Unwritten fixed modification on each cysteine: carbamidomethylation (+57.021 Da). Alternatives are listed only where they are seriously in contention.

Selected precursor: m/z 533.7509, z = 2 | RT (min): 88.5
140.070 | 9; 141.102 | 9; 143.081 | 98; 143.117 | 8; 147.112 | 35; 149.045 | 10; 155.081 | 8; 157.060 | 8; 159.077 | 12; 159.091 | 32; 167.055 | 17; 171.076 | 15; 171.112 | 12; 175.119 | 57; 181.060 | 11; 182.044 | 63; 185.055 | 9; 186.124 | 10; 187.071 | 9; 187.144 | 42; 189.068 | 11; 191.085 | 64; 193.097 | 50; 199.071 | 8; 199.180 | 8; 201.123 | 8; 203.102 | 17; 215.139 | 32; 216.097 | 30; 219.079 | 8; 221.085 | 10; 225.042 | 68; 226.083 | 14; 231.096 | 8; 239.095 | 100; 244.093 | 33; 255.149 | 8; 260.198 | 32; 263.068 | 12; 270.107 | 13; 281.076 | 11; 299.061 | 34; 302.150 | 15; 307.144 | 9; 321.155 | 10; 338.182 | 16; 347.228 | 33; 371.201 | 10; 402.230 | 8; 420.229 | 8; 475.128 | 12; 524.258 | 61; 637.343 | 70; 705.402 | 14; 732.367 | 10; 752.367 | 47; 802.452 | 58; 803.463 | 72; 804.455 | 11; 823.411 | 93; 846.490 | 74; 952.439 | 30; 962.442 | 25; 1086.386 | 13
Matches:
  NEADLWYR	99%
Modifications: none
Molecular formula: C48H67N13O15
Error: -0.7 ppm
Intensity explained: 28%
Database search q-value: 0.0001
From protein: Adventurous gliding motility protein U (B9G79_11430, A0A1Z3N9J3)
Position in protein: 76-83
Precursor neutral mass: 1065.487 Da
Residues whose order the peaks leave open: none
Peak identities: {"175.119": "y1 +R", "338.182": "y2 +Y", "524.258": "y3 +W", "637.343": "y4 +L", "752.367": "y5 +D", "823.411": "y6 +A", "952.439": "y7 +E", "244.093": "b2 +NE", "321.155": "y2-NH3", "226.083": "b2-H2O", "216.097": "a2", "159.091": "imm(W)"}

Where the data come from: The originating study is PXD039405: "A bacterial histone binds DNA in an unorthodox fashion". Digestion of the proteins employed trypsin. The fragments were produced by HCD.